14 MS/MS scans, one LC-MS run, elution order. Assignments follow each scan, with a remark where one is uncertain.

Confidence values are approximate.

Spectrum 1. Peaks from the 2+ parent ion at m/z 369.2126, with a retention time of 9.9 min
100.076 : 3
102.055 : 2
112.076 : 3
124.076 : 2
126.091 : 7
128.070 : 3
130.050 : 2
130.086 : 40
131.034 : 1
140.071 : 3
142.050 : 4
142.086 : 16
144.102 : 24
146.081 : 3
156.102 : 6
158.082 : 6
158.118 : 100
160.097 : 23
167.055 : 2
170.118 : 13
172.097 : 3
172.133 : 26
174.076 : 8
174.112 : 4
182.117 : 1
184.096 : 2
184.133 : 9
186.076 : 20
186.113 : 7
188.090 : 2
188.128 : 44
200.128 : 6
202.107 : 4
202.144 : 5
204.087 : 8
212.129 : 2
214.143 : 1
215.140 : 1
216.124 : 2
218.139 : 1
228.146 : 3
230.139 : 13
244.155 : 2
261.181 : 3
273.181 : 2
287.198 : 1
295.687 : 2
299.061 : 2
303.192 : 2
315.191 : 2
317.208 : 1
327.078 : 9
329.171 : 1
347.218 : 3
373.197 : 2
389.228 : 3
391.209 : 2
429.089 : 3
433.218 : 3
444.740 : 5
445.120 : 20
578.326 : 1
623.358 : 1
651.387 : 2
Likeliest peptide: no confident match

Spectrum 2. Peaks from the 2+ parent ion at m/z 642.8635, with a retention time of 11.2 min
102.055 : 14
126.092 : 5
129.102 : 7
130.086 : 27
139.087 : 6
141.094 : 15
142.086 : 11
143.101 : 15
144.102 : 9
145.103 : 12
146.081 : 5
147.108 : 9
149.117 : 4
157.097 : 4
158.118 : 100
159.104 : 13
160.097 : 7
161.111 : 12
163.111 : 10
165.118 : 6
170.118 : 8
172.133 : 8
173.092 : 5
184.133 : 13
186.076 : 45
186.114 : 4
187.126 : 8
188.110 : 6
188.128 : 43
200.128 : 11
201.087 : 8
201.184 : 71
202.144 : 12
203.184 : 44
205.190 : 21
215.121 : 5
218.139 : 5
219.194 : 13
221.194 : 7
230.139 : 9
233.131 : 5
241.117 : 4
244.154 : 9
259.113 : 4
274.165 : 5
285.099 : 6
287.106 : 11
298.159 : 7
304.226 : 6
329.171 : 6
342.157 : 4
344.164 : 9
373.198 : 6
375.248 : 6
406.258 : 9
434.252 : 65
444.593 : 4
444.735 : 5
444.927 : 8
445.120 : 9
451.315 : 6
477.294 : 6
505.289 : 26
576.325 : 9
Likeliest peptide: unidentified

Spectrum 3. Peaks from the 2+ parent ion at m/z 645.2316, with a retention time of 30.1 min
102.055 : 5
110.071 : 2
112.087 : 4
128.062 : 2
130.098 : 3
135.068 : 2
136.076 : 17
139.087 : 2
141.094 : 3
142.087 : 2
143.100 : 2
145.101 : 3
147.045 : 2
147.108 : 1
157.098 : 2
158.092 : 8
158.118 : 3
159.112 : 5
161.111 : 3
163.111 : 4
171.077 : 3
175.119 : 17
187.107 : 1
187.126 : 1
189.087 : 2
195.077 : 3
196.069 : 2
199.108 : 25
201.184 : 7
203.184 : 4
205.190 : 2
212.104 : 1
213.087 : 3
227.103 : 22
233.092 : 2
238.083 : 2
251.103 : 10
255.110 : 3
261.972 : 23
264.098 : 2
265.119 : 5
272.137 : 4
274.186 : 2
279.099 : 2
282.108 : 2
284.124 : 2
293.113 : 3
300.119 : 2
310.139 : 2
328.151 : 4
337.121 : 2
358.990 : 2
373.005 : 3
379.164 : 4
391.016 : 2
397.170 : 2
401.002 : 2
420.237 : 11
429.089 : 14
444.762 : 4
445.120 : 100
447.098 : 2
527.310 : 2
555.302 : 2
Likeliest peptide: not identified

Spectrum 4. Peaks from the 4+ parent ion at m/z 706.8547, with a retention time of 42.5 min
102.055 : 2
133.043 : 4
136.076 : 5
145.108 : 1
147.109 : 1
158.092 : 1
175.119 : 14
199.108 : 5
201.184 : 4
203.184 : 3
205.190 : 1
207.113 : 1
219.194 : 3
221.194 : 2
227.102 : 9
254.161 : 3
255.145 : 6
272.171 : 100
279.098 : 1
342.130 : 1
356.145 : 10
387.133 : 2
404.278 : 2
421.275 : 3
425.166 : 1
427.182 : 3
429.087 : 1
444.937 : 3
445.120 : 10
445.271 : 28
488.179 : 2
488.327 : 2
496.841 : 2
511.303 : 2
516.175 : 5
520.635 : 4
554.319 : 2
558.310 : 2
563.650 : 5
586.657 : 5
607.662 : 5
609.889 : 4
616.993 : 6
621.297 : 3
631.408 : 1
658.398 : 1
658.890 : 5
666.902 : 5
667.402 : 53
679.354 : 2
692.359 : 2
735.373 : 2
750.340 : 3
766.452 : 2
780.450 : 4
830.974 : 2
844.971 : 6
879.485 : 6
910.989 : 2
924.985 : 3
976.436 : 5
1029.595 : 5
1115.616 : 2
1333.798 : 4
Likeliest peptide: [iTRAQ8plex]-VRK[iTRAQ8plex]PEDPEEC[Carbamidomethyl]PEEAYDPR
How sure: highly likely
Error: -2.2 ppm
Identified fragments: y1 +R at 175.12; y2 +P at 272.17; y5 +AYD at 621.30; y6 +E at 750.34; y8 +PE at 976.44; b1 +[iTRAQ8plex]-V at 404.28; b3(2+) +RK[iTRAQ8plex] at 496.84; b5(2+) +PE at 609.89; b6 +D at 1333.80; b6(2+) at 667.40; b6(3+) at 445.27; b8(2+) +PE at 780.45; b8(3+) at 520.64; b9(2+) +E at 844.97; b9(3+) at 563.65; b10(2+) +C[Carbamidomethyl] at 924.99; b10(3+) at 616.99; b12(3+) +PE at 692.36; b13(3+) +E at 735.37; y1-NH3 at 158.09; y2-H2O at 254.16; y2-NH3 at 255.15; b3-NH3(2+) at 488.33; b6-H2O(2+) at 658.40; b6-NH3(2+) at 658.89; int(PE-CO) at 199.11; int(PE) at 227.10; int(YD) at 279.10; int(PED) at 342.13; int(PEE) at 356.15; int(EC[Carbamidomethyl]P) at 387.13; int(PEEA) at 427.18; int(PEEC[Carbamidomethyl]) at 516.18; imm(E) at 102.06; imm(C(cam)) at 133.04; imm(Y) at 136.08

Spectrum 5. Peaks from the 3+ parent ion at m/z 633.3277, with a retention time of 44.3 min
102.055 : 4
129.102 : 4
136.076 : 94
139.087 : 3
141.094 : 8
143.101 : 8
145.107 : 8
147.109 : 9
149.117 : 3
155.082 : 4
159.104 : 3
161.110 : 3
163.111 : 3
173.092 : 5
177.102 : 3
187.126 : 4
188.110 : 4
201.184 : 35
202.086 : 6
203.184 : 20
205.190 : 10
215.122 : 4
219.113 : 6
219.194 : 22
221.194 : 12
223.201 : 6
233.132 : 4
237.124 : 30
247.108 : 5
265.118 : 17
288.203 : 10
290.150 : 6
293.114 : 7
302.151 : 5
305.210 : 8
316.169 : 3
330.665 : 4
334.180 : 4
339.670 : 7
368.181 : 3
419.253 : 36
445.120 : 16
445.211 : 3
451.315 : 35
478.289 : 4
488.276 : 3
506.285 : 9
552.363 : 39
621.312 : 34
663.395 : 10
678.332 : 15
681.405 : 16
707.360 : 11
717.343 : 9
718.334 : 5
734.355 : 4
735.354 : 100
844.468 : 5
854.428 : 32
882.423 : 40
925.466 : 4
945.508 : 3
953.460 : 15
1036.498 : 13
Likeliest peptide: [iTRAQ8plex]-NSDGGFATYETK[iTRAQ8plex]
How sure: almost certain
Error: -3.5 ppm
Identified fragments: y1 +K[iTRAQ8plex] at 451.32; y2 +T at 552.36; y3 +E at 681.41; y4 +Y at 844.47; y5 +T at 945.51; b1 +[iTRAQ8plex]-N at 419.25; b2 +S at 506.29; b3 +D at 621.31; b4 +G at 678.33; b5 +G at 735.35; b6 +F at 882.42; b7 +A at 953.46; y3-H2O at 663.40; b2-H2O at 488.28; b5-H2O at 717.34; b5-NH3 at 718.33; b8-H2O at 1036.50; a2 at 478.29; a5 at 707.36; a6 at 854.43; a7 at 925.47; int(AT-H2O) at 155.08; int(AT) at 173.09; int(FA) at 219.11; int(TY-CO) at 237.12; int(TY-H2O) at 247.11; int(TY) at 265.12; int(YE) at 293.11; imm(E) at 102.06; imm(Y) at 136.08; intact tag at 305.21

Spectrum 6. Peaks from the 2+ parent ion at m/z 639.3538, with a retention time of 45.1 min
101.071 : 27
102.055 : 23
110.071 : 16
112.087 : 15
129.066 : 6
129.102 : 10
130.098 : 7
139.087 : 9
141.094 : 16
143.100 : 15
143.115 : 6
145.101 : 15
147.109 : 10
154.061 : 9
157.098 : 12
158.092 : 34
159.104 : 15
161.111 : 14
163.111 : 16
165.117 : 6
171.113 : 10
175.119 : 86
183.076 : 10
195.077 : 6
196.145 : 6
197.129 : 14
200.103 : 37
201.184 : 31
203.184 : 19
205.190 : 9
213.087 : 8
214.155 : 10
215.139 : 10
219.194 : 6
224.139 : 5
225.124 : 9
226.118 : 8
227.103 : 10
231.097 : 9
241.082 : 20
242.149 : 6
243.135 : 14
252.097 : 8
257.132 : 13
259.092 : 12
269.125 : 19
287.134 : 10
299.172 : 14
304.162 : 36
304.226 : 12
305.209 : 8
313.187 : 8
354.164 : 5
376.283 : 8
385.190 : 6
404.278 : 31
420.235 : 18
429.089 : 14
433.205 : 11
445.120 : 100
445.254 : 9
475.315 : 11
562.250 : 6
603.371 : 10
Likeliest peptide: [iTRAQ8plex]-VAQLEEER
How sure: almost certain
Error: +0.0 ppm
Identified fragments: y1 +R at 175.12; y2 +E at 304.16; y3 +E at 433.21; y4 +E at 562.25; b1 +[iTRAQ8plex]-V at 404.28; b2 +A at 475.32; b3 +Q at 603.37; y1-NH3 at 158.09; y2-NH3 at 287.13; a1 at 376.28; int(AQL) at 313.19; imm(Q) at 101.07; imm(E) at 102.06; imm(R-NH3) at 112.09; intact tag at 305.21

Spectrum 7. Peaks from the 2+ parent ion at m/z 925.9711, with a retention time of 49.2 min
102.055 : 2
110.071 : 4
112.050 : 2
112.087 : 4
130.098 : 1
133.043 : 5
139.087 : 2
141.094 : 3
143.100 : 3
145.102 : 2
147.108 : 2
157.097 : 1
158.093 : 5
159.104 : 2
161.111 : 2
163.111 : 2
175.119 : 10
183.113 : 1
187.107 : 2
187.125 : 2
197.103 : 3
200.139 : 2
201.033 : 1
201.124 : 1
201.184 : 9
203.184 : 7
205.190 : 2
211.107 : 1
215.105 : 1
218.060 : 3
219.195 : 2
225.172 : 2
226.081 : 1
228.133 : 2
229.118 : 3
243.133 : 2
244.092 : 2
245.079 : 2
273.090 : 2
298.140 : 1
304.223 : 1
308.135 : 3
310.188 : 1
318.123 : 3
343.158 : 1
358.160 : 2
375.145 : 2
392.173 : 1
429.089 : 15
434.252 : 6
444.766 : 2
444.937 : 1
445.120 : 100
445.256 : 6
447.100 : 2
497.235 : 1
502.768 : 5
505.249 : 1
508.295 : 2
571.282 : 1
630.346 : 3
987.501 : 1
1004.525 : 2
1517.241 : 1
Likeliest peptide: [iTRAQ8plex]-EGRLEDVENLGC[Carbamidomethyl]R
How sure: highly likely
Error: +0.9 ppm
Identified fragments: y1 +R at 175.12; y3 +GC[Carbamidomethyl] at 392.17; y4 +L at 505.25; b1 +[iTRAQ8plex]-E at 434.25; b6 at 1004.53; b6(2+) at 502.77; y1-NH3 at 158.09; y2-NH3 at 318.12; y3-NH3 at 375.15; b3-NH3 at 630.35; b6-NH3 at 987.50; imm(E) at 102.06; imm(R-NH3) at 112.09; imm(C(cam)) at 133.04

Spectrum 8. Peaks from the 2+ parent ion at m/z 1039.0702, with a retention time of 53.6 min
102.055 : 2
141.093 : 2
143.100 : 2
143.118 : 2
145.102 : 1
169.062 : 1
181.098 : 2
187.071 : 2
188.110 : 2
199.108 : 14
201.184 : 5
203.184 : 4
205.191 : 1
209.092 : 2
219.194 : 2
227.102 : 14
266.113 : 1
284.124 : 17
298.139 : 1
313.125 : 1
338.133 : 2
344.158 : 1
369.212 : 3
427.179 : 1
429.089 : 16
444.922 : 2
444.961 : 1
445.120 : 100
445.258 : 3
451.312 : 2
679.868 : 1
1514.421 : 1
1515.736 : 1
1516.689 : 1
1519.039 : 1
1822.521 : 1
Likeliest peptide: no peptide assigned

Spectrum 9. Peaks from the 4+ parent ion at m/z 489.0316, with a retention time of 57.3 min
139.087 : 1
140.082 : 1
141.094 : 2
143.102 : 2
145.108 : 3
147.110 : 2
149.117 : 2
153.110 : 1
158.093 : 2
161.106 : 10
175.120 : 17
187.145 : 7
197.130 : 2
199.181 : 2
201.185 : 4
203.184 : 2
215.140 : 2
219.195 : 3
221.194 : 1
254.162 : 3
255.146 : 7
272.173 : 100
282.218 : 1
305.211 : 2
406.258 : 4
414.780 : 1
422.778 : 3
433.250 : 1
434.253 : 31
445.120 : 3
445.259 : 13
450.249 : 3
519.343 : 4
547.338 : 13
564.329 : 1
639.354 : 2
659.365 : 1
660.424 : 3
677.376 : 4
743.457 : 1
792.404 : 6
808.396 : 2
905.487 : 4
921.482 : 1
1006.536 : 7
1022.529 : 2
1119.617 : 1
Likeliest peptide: not identified

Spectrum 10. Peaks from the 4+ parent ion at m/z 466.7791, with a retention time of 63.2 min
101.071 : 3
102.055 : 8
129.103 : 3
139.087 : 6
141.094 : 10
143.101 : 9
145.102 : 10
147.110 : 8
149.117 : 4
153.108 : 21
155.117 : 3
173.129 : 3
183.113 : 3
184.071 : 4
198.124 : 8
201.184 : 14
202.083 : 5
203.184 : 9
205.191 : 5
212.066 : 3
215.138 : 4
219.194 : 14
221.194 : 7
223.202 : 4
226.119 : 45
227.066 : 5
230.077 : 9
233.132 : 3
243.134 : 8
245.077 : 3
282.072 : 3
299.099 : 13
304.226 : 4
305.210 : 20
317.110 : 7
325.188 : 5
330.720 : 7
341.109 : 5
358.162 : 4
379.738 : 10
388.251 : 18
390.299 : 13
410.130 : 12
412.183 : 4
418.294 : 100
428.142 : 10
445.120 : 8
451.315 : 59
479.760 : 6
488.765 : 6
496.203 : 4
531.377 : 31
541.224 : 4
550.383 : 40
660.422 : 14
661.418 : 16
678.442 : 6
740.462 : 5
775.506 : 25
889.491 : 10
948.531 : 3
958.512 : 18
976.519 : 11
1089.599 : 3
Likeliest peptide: [iTRAQ8plex]-ILEDNSIPQVK[iTRAQ8plex]
How sure: almost certain
Error: -2.9 ppm
Identified fragments: y1 +K[iTRAQ8plex] at 451.32; y2 +V at 550.38; y3 +Q at 678.44; y4(2+) +P at 388.25; b1 +[iTRAQ8plex]-I at 418.29; b2 +L at 531.38; b3 +E at 660.42; b5 +DN at 889.49; b6 +S at 976.52; b7 +I at 1089.60; y3-NH3 at 661.42; y4-NH3(2+) at 379.74; b6-H2O at 958.51; a1 at 390.30; a6 at 948.53; int(NS-H2O) at 184.07; int(PQ-CO) at 198.12; int(NS) at 202.08; int(LE-CO) at 215.14; int(PQ) at 226.12; int(ED-H2O) at 227.07; int(DN) at 230.08; int(LE) at 243.13; int(ED) at 245.08; int(DNS-H2O) at 299.10; int(DNS) at 317.11; int(PQV) at 325.19; int(LED) at 358.16; imm(Q) at 101.07; imm(E) at 102.06; intact tag at 305.21

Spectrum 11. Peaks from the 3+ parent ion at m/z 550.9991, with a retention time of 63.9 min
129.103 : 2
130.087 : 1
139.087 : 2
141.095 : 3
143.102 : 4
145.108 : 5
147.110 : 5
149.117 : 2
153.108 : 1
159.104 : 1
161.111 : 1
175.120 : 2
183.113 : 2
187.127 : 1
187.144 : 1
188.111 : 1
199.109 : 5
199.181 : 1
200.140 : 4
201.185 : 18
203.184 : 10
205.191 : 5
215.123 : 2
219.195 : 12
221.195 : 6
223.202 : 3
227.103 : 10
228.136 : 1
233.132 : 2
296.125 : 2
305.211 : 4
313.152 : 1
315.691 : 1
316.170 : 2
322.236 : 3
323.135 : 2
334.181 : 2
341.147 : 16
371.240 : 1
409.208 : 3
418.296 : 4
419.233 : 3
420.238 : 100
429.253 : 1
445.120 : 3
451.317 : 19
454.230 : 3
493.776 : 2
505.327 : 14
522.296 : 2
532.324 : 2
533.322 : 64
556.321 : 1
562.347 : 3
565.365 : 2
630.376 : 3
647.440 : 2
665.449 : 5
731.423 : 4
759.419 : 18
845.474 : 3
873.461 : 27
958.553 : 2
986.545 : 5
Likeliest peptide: [iTRAQ8plex]-DLPENLLTK[iTRAQ8plex]
How sure: highly likely
Error: -3.6 ppm
Identified fragments: y1 +K[iTRAQ8plex] at 451.32; y3 +LT at 665.45; b1 +[iTRAQ8plex]-D at 420.24; b2 +L at 533.32; b3 +P at 630.38; b4 +E at 759.42; b5 +N at 873.46; b6 +L at 986.55; y3-H2O at 647.44; a2 at 505.33; a4 at 731.42; a5 at 845.47; a6 at 958.55; int(PE-CO) at 199.11; int(NL-CO) at 200.14; int(PE) at 227.10; int(NL) at 228.14; int(PEN-H2O) at 323.14; int(PEN) at 341.15; int(LPEN) at 454.23; intact tag at 305.21

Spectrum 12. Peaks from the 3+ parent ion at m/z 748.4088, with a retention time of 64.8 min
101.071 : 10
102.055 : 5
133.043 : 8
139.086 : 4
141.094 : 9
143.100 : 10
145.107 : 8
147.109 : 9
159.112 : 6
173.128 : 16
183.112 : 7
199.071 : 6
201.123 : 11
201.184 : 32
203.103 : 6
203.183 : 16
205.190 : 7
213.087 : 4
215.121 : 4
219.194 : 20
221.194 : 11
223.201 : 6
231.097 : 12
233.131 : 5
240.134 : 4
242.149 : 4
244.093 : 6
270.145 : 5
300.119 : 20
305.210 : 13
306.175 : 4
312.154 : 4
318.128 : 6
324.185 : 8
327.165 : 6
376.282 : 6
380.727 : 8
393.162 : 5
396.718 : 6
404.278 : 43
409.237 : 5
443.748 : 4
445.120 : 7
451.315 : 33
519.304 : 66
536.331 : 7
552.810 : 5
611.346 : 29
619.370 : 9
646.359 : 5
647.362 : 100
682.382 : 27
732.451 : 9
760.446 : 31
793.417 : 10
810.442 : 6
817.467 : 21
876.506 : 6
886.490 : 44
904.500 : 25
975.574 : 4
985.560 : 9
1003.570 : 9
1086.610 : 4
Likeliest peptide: unassigned

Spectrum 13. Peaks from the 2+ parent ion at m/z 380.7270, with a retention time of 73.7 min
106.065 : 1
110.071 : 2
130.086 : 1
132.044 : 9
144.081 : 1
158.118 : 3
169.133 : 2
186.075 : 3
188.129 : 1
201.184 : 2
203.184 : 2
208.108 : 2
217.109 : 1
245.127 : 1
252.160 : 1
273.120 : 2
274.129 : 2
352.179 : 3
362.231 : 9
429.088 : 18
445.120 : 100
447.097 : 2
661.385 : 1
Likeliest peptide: unknown

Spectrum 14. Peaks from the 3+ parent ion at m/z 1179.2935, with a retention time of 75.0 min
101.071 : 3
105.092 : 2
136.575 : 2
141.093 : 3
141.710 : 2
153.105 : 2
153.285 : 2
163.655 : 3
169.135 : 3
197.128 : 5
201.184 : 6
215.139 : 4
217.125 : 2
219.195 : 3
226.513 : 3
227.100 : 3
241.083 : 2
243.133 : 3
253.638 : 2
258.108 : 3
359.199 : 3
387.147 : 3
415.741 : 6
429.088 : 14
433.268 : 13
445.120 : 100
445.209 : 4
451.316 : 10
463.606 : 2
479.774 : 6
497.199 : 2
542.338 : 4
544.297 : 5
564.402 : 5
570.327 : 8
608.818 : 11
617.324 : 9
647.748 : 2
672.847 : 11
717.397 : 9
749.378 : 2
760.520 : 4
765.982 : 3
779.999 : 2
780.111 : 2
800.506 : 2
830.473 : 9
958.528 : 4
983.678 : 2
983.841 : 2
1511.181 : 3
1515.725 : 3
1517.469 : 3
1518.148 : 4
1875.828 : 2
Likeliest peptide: [iTRAQ8plex]-QHFIQEEQILEIDC[Carbamidomethyl]TM[Oxidation]LTPEPVLK[iTRAQ8plex]
How sure: highly likely
Error: +0.7 ppm
Identified fragments: y1 +K[iTRAQ8plex] at 451.32; y2 +L at 564.40; y4 +PV at 760.52; b1 +[iTRAQ8plex]-Q at 433.27; b2 +H at 570.33; b3 +F at 717.40; b3(2+) at 359.20; b4 +I at 830.47; b4(2+) at 415.74; b5 +Q at 958.53; b5(2+) at 479.77; b6(2+) +E at 544.30; b7(2+) +E at 608.82; b8(2+) +Q at 672.85; a2 at 542.34; int(QEE) at 387.15; imm(Q) at 101.07

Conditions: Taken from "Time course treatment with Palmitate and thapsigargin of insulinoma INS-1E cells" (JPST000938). Sample source (organism): Rattus rattus. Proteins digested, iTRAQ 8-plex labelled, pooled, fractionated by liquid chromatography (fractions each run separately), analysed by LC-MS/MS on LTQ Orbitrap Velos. Peptides were generated by digestion with trypsin. Tandem mass spectra were obtained on LTQ Orbitrap Velos by means of HCD fragmentation.